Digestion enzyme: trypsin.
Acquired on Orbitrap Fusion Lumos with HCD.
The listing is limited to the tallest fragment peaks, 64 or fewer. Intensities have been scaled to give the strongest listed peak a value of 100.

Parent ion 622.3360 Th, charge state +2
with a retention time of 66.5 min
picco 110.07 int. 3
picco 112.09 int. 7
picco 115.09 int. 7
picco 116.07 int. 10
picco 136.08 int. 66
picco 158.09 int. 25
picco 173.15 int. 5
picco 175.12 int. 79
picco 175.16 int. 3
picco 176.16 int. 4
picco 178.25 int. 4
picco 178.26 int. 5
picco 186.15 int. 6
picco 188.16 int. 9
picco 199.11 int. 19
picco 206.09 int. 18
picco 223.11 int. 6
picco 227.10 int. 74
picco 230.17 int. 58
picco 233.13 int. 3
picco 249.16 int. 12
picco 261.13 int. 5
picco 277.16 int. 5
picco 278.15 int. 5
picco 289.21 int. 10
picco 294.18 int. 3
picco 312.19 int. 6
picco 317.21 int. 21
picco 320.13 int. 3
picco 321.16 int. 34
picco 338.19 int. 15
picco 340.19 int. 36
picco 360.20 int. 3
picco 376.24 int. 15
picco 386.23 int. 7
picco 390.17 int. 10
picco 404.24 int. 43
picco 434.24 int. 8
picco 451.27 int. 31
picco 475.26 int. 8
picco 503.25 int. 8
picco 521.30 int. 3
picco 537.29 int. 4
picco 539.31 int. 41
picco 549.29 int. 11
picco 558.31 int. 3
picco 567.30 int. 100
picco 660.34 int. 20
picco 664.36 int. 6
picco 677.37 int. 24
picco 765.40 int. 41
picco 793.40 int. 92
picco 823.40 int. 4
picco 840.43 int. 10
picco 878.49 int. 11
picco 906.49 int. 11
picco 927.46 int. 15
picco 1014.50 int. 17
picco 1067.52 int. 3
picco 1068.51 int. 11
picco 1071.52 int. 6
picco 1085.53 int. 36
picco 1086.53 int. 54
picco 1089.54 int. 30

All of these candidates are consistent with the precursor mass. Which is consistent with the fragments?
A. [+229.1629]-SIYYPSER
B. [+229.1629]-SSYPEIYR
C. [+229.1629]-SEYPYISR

Answer: B

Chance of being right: 0.99
Interpreted peaks: 112.09 is imm(R-NH3), 136.08 is imm(Y), 158.09 is y(1)-NH3, 175.12 is y(1), 199.11 is internal-PE-CO, 227.10 is internal-PE, 230.17 is tag ion, 233.13 is internal-YP-CO, 249.16 is internal-IY-CO, 261.13 is internal-YP, 277.16 is internal-IY, 289.21 is a(1), 317.21 is b(1), 321.16 is y(2)-NH3, 338.19 is y(2), 340.19 is internal-PEI, 376.24 is a(2), 386.23 is b(2)-H2O, 390.17 is internal-YPE, 404.24 is b(2), 434.24 is y(3)-NH3, 451.27 is y(3), 503.25 is internal-YPEI, 539.31 is a(3), 549.29 is b(3)-H2O, 567.30 is b(3), 660.34 is y(5)-NH3, 664.36 is b(4), 677.37 is y(5), 765.40 is a(5), 793.40 is b(5), 823.40 is y(6)-NH3, 840.43 is y(6), 878.49 is a(6), 906.49 is b(6), 927.46 is y(7)